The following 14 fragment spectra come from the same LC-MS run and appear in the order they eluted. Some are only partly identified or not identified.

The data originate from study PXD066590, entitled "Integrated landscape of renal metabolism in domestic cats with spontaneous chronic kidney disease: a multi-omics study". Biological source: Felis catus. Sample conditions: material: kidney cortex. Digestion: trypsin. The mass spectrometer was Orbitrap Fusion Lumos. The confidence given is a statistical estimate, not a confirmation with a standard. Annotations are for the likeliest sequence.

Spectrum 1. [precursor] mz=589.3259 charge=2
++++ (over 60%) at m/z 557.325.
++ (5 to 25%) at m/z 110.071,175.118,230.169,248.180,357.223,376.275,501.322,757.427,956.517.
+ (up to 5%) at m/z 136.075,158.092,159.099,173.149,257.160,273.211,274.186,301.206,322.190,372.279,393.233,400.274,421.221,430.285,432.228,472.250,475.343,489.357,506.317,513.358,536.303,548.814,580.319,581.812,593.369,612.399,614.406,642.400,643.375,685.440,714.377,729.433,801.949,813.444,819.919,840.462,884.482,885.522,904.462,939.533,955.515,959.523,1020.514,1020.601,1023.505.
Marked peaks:
- y1, 175.12
- y2, 274.19
- y3, 421.22
- b1, 301.21
- b2, 400.27
- b3, 513.36
- b4, 642.40
- b5, 757.43
- b6, 904.46
- y1-NH3, 158.09
- y2-NH3, 257.16
- y3-CH4SO, 357.22
- y4-CH4SO, 472.25
- y6-CH4SO, 714.38
- y7-CH4SO, 813.44
- b6-CH4SO, 840.46
- b7-CH4SO, 939.53
- a1, 273.21
- a2, 372.28
- a4, 614.41
- a5, 729.43
- precursor-CH4SO^2+, 557.33
- precursor-H2O^2+, 580.32
- intact tag, 230.17
Proposed peptide: [TMT6plex]-AVLEDM[Oxidation]VR, 0.99
PTMs: a TMT 6/10/11-plex tag on the N-terminus and oxidation on M6
Calculated monoisotopic mass: 1176.6375 Da
Bond coverage: 7 of 7
Source protein: Long-chain-fatty-acid--CoA ligase (ACSL1, A0ABI7X0R7)

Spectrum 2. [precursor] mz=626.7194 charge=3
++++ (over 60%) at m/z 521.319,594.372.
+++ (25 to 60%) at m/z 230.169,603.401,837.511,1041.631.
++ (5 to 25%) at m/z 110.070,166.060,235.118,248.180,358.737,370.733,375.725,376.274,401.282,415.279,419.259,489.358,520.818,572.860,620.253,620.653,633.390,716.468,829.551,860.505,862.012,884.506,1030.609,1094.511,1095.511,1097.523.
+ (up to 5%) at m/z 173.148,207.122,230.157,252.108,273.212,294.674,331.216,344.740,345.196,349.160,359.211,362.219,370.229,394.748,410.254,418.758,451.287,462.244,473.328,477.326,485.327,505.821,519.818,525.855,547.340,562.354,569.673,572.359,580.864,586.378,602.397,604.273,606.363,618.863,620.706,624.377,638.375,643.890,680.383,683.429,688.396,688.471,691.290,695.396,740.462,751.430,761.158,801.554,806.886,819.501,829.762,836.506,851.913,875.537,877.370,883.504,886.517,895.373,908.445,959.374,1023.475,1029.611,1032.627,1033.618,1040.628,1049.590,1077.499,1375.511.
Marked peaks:
- y1, 376.27
- y2, 489.36
- y3, 603.40
- y4, 740.46
- y4^2+, 370.73
- y5, 837.51
- y5^2+, 419.26
- y7, 1049.59
- b1, 359.21
- b2, 716.47
- b2^2+, 358.74
- b3, 829.55
- b3^2+, 415.28
- b5, 1041.63
- b5^2+, 521.32
- b7^2+, 638.38
- b8^2+, 695.40
- y3-NH3, 586.38
- y4-NH3^2+, 362.22
- a1, 331.22
- a2, 688.47
- a3, 801.55
- int PH-CO, 207.12
- int PH, 235.12
- int HN, 252.11
- int PHN, 349.16
- int PHNL, 462.24
- int K[TMT6plex]IPD, 683.43
- immonium H, 110.07
- intact tag, 230.17
Proposed peptide: [TMT6plex]-EK[TMT6plex]IPDPHNLK[TMT6plex], 0.99
PTMs: a TMT 6/10/11-plex tag on the N-terminus, a TMT 6/10/11-plex tag on K2 and a TMT 6/10/11-plex tag on K10
Calculated monoisotopic mass: 1877.1343 Da
Bond coverage: 8 of 9
Source protein: Oxaloacetate tautomerase FAHD1, mitochondrial (FAHD1, A0ABI7WB50)

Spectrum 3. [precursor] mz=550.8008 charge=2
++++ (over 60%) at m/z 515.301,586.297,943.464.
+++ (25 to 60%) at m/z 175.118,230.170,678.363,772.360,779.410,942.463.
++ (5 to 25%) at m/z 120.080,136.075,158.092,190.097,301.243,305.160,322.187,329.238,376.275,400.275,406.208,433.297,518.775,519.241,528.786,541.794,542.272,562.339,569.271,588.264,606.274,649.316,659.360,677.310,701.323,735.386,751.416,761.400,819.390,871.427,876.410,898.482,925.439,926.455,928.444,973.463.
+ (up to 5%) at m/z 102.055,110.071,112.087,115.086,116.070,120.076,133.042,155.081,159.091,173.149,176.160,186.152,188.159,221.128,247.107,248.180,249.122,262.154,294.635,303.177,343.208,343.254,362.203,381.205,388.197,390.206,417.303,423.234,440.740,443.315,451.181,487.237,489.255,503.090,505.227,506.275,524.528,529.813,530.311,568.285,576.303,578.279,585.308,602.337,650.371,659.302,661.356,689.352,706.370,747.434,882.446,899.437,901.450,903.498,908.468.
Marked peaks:
- y1, 175.12
- y2, 322.19
- y3, 423.23
- y4, 586.30
- y5, 701.32
- y6, 772.36
- b1, 329.24
- b2, 400.28
- b3, 515.30
- b4, 678.36
- b5, 779.41
- y1-NH3, 158.09
- y2-NH3, 305.16
- y3-NH3, 406.21
- y4-H2O, 568.29
- y4-NH3, 569.27
- b5-H2O, 761.40
- b6-H2O, 908.47
- a1, 301.24
- a4, 650.37
- a5, 751.42
- precursor-H2O^2+, 541.79
- int TF-CO, 221.13
- int TF, 249.12
- int ADYT, 451.18
- immonium R-NH3, 112.09
- immonium F, 120.08
- immonium Y, 136.08
- intact tag, 230.17
Proposed peptide: [TMT6plex]-VADYTFR, 0.99
PTMs: a TMT 6/10/11-plex tag on the N-terminus
Calculated monoisotopic mass: 1099.5865 Da
Bond coverage: 6 of 6
Source protein: N-acylglucosamine 2-epimerase (RENBP, A0ABI7VT83)

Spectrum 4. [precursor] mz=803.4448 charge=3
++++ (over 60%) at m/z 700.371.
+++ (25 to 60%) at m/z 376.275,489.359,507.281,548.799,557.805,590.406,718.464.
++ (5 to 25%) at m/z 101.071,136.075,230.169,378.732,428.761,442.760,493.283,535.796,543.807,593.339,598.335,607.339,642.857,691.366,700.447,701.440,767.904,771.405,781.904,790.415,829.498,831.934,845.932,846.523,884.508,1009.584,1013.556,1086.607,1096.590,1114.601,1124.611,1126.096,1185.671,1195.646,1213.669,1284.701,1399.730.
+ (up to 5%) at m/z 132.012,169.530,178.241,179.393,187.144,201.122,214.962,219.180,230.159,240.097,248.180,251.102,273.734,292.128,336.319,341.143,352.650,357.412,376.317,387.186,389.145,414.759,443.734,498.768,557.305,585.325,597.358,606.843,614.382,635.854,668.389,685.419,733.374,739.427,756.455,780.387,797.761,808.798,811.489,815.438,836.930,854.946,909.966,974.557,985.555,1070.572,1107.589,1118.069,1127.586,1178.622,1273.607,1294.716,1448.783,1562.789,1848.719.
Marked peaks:
- y1, 376.28
- y2, 489.36
- y3, 590.41
- y4, 718.46
- y5, 846.52
- y6, 1009.58
- y7, 1124.61
- y8, 1195.65
- y9, 1294.72
- b3, 614.38
- b4, 685.42
- b5, 756.46
- b5^2+, 378.73
- b6, 884.51
- b6^2+, 442.76
- b7, 1013.56
- b7^2+, 507.28
- b8, 1114.60
- b8^2+, 557.81
- b9, 1213.67
- b9^2+, 607.34
- b10, 1284.70
- b10^2+, 642.86
- b11, 1399.73
- b11^2+, 700.37
- b12, 1562.79
- b12^2+, 781.90
- b13^2+, 845.93
- b14^2+, 909.97
- y4-H2O, 700.45
- y4-NH3, 701.44
- y5-NH3, 829.50
- y5-H2O^2+, 414.76
- y7-NH3, 1107.59
- y8-NH3, 1178.62
- b3-NH3, 597.36
- b4-NH3, 668.39
- b5-NH3, 739.43
- b7-NH3^2+, 498.77
- b8-H2O, 1096.59
- b8-H2O^2+, 548.80
- b11-H2O^2+, 691.37
- b13-H2O^2+, 836.93
- a7, 985.56
- a8, 1086.61
- a9, 1185.67
- precursor-NH3^3+, 797.76
- int TV, 201.12
- int YQ, 292.13
- int TVAD, 387.19
- immonium Q, 101.07
- immonium Y, 136.08
- intact tag, 230.17
Proposed peptide: [TMT6plex]-RVEAAQETVADYQQTIK[TMT6plex], 0.99
PTMs: a TMT 6/10/11-plex tag on the N-terminus and a TMT 6/10/11-plex tag on K17
Calculated monoisotopic mass: 2407.3113 Da
Bond coverage: 14 of 16
Source protein: Dynactin subunit 1 (DCTN1, A0ABI7YC85)

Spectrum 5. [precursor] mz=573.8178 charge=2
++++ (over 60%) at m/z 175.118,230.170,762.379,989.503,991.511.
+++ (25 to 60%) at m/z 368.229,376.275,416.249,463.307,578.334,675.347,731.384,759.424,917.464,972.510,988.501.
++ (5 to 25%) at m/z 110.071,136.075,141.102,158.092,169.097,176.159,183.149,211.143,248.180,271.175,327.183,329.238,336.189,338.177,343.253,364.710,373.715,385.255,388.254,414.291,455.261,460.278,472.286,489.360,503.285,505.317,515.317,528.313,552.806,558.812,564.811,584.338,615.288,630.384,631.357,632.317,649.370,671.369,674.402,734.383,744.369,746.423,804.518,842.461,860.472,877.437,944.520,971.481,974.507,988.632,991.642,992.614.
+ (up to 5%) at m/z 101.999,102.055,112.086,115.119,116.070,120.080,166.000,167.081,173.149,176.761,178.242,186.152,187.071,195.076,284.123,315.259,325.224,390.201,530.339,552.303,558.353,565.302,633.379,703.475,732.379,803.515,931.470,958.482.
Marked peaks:
- y1, 175.12
- y3, 385.26
- y4, 472.29
- y5, 632.32
- y6, 731.38
- b1, 416.25
- b2, 515.32
- b3, 675.35
- b4, 762.38
- b6, 972.51
- y1-NH3, 158.09
- y2-NH3, 271.18
- y3-NH3, 368.23
- y4-NH3, 455.26
- y5-NH3, 615.29
- b4-H2O, 744.37
- a1, 388.25
- a4, 734.38
- a6, 944.52
- precursor-H2O^2+, 564.81
- precursor-NH3^2+, 565.30
- immonium R-NH3, 112.09
- intact tag, 230.17
Proposed peptide: [TMT6plex]-WVC[Carbamidomethyl]SPLR, 0.98
PTMs: a TMT 6/10/11-plex tag on the N-terminus and carbamidomethylation on C3
Calculated monoisotopic mass: 1145.6218 Da
Bond coverage: 5 of 6
Source protein: Fatty acid synthase (FASN, A0ABI7YDG3)

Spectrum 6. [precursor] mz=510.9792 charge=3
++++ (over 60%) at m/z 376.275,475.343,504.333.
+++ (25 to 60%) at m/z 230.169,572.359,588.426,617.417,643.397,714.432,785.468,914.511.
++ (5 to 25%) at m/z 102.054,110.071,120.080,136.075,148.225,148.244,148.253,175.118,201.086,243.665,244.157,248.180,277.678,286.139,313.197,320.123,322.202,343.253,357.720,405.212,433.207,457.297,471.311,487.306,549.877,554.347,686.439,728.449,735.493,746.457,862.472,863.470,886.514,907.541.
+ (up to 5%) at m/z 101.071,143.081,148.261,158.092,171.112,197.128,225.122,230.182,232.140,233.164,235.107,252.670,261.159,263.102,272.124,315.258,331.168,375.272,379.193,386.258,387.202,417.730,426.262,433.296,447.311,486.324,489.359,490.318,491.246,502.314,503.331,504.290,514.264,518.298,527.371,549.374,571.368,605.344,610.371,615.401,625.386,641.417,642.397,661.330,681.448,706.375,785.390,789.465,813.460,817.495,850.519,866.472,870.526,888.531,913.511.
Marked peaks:
- y1, 376.28
- y2, 504.33
- y2^2+, 252.67
- y3, 617.42
- y4, 746.46
- y5, 817.50
- y6, 888.53
- b1, 343.25
- b2, 471.31
- b3, 572.36
- b4, 643.40
- b5, 714.43
- b6, 785.47
- b7, 914.51
- y2-H2O, 486.32
- y2-NH3, 487.31
- y2-NH3^2+, 244.16
- y4-H2O, 728.45
- y6-H2O, 870.53
- b3-H2O, 554.35
- b4-H2O, 625.39
- a1, 315.26
- a4, 615.40
- a5, 686.44
- a7, 886.51
- int AA, 143.08
- int AE, 201.09
- int AAE, 272.12
- immonium Q, 101.07
- immonium E, 102.05
- intact tag, 230.17
Proposed peptide: [TMT6plex]-IQTAAAELQK[TMT6plex], 0.99
PTMs: a TMT 6/10/11-plex tag on the N-terminus and a TMT 6/10/11-plex tag on K10
Calculated monoisotopic mass: 1529.9183 Da
Bond coverage: 9 of 9
Source protein: Early endosome antigen 1 (EEA1, A0ABI7XHW7)

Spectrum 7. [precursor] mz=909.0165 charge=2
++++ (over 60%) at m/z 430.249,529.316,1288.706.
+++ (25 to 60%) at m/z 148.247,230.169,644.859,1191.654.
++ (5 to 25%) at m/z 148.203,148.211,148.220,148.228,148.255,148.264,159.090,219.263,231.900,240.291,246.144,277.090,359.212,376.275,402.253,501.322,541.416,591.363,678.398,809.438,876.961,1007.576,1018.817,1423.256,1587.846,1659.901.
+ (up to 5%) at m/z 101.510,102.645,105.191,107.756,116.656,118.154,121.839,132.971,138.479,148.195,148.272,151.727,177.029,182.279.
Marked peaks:
- y1, 376.28
- y3, 591.36
- y4, 678.40
- y5, 809.44
- y7, 1007.58
- y9, 1191.65
- y10, 1288.71
- y10^2+, 644.86
- b1, 359.21
- b2, 430.25
- b3, 529.32
- a2, 402.25
- a3, 501.32
- intact tag, 230.17
Proposed peptide: [TMT6plex]-EAVPPSVVMSSQK[TMT6plex], 0.99
PTMs: a TMT 6/10/11-plex tag on the N-terminus and a TMT 6/10/11-plex tag on K13
Calculated monoisotopic mass: 1816.0170 Da
Bond coverage: 9 of 12

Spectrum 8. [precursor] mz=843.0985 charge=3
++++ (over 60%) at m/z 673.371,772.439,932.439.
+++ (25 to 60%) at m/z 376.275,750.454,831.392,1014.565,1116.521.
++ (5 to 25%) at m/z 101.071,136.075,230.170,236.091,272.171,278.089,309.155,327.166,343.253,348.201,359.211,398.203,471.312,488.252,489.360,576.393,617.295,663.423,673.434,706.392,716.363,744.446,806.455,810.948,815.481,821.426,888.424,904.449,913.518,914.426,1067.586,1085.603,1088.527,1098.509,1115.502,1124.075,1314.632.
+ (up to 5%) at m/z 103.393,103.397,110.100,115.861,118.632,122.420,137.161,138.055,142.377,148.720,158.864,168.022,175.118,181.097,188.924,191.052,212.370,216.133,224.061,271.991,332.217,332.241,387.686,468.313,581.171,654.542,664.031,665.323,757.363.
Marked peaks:
- y1, 376.28
- y2, 489.36
- y3, 576.39
- y4, 663.42
- y4^2+, 332.22
- y5, 750.45
- y6, 913.52
- y7, 1014.57
- y8, 1085.60
- y11^2+, 706.39
- b1, 359.21
- b2, 488.25
- b3, 617.30
- b4, 716.36
- b5, 831.39
- b6, 932.44
- b8, 1116.52
- b10, 1314.63
- y8-H2O, 1067.59
- b6-H2O, 914.43
- b8-H2O, 1098.51
- a6, 904.45
- a8, 1088.53
- int PTQ-H2O, 309.16
- int PTQ, 327.17
- int PTQA, 398.20
- immonium Q, 101.07
- immonium Y, 136.08
- intact tag, 230.17
Proposed peptide: [TMT6plex]-EEEVDTPSPTQATYSSSLK[TMT6plex], 0.99
PTMs: a TMT 6/10/11-plex tag on the N-terminus and a TMT 6/10/11-plex tag on K19
Calculated monoisotopic mass: 2526.2743 Da
Bond coverage: 16 of 18
Source protein: Ladinin 1 (LAD1, A0ABI7W7V4)

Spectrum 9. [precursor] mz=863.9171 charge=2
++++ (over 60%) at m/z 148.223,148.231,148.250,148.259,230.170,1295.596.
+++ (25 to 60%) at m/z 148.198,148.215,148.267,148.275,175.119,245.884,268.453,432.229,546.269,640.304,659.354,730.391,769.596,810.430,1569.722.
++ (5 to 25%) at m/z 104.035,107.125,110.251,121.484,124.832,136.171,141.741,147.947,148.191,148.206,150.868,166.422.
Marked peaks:
- y1, 175.12
- y6, 640.30
- y13, 1295.60
- b2, 432.23
- b4, 546.27
- b5, 659.35
- b6, 730.39
- intact tag, 230.17
Proposed peptide: [TMT6plex]-SDGGLAPMESFSGSR, 0.90
PTMs: a TMT 6/10/11-plex tag on the N-terminus
Calculated monoisotopic mass: 1725.8195 Da
Bond coverage: 6 of 14
Source protein: 5-oxoprolinase, ATP-hydrolysing (OPLAH, A0ABI7VT47)

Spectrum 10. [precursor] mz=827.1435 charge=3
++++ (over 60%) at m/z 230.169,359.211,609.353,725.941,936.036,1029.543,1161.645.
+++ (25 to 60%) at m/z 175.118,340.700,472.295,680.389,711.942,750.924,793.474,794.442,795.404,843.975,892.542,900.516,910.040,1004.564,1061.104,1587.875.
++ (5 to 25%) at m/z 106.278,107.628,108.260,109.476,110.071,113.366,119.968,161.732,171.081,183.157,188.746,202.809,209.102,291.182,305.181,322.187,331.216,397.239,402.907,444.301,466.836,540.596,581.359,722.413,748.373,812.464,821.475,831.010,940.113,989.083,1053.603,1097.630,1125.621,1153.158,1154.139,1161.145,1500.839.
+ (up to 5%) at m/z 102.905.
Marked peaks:
- y1, 175.12
- y6, 748.37
- y9, 1029.54
- y11^2+, 722.41
- y12, 1500.84
- y12^2+, 750.92
- y13, 1587.88
- y13^2+, 794.44
- y14^2+, 843.98
- y15^2+, 900.52
- y16^2+, 936.04
- y17^2+, 1004.56
- y18^2+, 1061.10
- b1, 359.21
- b2, 472.30
- b3, 609.35
- b3^2+, 305.18
- b4, 680.39
- b4^2+, 340.70
- b5, 793.47
- b5^2+, 397.24
- b6, 892.54
- b10^2+, 725.94
- b12^2+, 831.01
- b14^2+, 910.04
- b16^2+, 1053.60
- b18^2+, 1153.16
- a1, 331.22
- a2, 444.30
- a3, 581.36
- int HA, 209.10
- int IHA, 322.19
- immonium H, 110.07
- intact tag, 230.17
Proposed peptide: [TMT6plex]-EIHALVSGGK[TMT6plex]PLASWTAQR, 0.99
PTMs: a TMT 6/10/11-plex tag on the N-terminus and a TMT 6/10/11-plex tag on K10
Calculated monoisotopic mass: 2478.4113 Da
Bond coverage: 14 of 18
Source protein: Acyl-coenzyme A oxidase (ACOX3, A0ABI7Z2U2)

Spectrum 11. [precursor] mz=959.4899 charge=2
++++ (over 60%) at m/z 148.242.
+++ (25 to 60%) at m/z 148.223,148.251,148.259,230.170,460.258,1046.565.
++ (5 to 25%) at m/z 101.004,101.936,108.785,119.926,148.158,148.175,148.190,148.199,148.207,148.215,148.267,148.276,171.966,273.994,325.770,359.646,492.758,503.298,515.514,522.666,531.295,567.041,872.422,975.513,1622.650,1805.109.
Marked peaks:
- y8, 975.51
- y9, 1046.57
- b2, 460.26
- b3, 531.30
- b6, 872.42
- a3, 503.30
- intact tag, 230.17
Proposed peptide: [TMT6plex]-TEAPEDAPGIQELYR, 0.90
PTMs: a TMT 6/10/11-plex tag on the N-terminus
Calculated monoisotopic mass: 1916.9683 Da
Bond coverage: 4 of 14
Source protein: Iron hydrogenase small subunit domain-containing protein (CIAO3, A0ABI7WK47)

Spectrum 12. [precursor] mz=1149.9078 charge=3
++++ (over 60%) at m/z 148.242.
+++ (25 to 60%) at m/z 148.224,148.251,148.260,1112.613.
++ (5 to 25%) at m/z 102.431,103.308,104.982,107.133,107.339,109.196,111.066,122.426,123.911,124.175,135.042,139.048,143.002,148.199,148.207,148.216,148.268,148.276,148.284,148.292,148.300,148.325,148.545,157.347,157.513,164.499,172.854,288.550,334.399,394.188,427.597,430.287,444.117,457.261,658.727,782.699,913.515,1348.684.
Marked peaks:
- y14, 1348.68
- b2, 430.29
- b7, 913.52
- b9, 1112.61
Proposed peptide: [TMT6plex]-TVPISDAAQLPHDYC[Carbamidomethyl]TTPGGTLFSTTPGGTR, 0.60 or something unlisted, 0.40

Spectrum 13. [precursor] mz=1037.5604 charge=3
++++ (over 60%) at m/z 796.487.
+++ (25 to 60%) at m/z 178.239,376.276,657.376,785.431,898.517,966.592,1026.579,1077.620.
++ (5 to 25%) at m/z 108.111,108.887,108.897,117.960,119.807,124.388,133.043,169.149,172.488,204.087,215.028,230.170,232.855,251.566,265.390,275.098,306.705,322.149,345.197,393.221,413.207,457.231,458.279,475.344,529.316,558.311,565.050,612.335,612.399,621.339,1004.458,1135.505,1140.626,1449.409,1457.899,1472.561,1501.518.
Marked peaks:
- y1, 376.28
- y2, 475.34
- y3, 612.40
- y3^2+, 306.71
- y5, 796.49
- y7, 966.59
- b1, 345.20
- b2, 458.28
- b3, 529.32
- b4, 657.38
- b5, 785.43
- b6, 898.52
- b7, 1026.58
- b8, 1140.63
- y8-NH3, 1077.62
- int PSH, 322.15
- immonium C(cam), 133.04
- intact tag, 230.17
Proposed peptide: [TMT6plex]-DIAQQLQNTC[Carbamidomethyl]ASLGSSIQGLPSHVK[TMT6plex], 0.99
PTMs: a TMT 6/10/11-plex tag on the N-terminus, carbamidomethylation on C10 and a TMT 6/10/11-plex tag on K25
Calculated monoisotopic mass: 3109.6596 Da
Bond coverage: 13 of 24
Source protein: Perilipin (PLIN3, A0ABI8AS21)

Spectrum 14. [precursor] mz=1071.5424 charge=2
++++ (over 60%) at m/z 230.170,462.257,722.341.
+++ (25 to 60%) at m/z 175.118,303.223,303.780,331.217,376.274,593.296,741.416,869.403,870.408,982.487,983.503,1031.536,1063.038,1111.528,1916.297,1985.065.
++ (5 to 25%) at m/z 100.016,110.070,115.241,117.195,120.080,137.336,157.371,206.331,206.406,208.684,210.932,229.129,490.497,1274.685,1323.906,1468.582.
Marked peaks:
- y1, 175.12
- y10, 1031.54
- b1, 331.22
- b2, 462.26
- b3, 593.30
- b4, 722.34
- b5, 869.40
- b6, 982.49
- b7, 1111.53
- y2-NH3, 229.13
- a1, 303.22
- immonium F, 120.08
- intact tag, 230.17
- b5 M+1, 870.41
Proposed peptide: [TMT6plex]-TMMEFLEQGEATLSVAR, 0.99
PTMs: a TMT 6/10/11-plex tag on the N-terminus
Calculated monoisotopic mass: 2141.0700 Da
Bond coverage: 8 of 16
Source protein: Fumarylacetoacetase-like C-terminal domain-containing protein (FAHD2A, A0ABI7Y0I2)